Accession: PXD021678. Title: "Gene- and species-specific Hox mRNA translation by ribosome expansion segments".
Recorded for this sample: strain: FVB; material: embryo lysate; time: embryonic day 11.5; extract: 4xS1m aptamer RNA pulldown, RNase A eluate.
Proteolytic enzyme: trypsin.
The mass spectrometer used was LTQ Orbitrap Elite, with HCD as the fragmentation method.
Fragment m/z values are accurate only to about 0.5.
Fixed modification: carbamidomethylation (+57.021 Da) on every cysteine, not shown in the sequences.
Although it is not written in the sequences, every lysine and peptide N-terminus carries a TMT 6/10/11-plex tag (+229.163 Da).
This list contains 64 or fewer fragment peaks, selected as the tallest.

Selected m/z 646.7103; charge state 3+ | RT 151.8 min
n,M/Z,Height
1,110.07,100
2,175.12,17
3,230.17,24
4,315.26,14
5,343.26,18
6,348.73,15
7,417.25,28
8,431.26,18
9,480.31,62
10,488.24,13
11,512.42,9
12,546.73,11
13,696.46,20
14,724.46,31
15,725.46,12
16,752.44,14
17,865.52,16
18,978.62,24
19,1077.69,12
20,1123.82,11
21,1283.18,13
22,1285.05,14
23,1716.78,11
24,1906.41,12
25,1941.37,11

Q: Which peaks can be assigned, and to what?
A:
110.07,imm. H
175.12,y1
315.26,a1
343.26,b1
431.26,b5++
480.31,b2
696.46,a4
724.46,b4
725.46,b4 isotope
752.44,y6
865.52,y7
978.62,y8
1077.69,y9

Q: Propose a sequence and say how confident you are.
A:
  IHPFHVLIALETYR: 0.99